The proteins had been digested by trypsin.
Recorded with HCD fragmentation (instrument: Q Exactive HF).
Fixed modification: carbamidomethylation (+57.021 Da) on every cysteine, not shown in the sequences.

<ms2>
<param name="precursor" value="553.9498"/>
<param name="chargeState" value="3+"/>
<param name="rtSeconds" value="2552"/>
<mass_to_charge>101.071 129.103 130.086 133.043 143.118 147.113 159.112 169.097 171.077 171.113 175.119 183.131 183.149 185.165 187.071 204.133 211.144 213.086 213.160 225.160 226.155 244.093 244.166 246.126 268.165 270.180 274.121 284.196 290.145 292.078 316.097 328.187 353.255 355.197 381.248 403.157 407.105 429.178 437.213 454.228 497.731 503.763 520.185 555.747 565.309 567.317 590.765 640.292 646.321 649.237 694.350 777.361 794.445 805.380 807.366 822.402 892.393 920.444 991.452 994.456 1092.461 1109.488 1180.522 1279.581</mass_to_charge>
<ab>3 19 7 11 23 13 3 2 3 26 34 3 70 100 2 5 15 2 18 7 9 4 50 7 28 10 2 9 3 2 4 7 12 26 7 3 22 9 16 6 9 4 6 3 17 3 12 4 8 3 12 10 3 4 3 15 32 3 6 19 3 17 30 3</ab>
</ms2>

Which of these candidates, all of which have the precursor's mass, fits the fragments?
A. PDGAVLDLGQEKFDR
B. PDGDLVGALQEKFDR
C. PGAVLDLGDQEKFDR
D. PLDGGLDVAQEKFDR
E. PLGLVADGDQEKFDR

E, PLGLVADGDQEKFDR. Series b and y, matched ions: 7 for A, 8 for B, 8 for C, 7 for D and 16 for E.

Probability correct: 0.99
Fragment matches:
ion	m/z
immonium Q	101.071
y1	175.119
a2	183.149
b2	211.144
internal ADG	244.093
b3	268.165
internal GLV	270.180
internal LGL	284.196
y2	290.145
a4	353.255
b4	381.248
y3	437.213
y8++	497.731
y4	565.309
y10++	590.765
y11++	640.292
y5	694.350
y6-NH3	805.380
y6	822.402
y8	994.456
y9-NH3	1092.461
y9	1109.488
y10	1180.522
y11	1279.581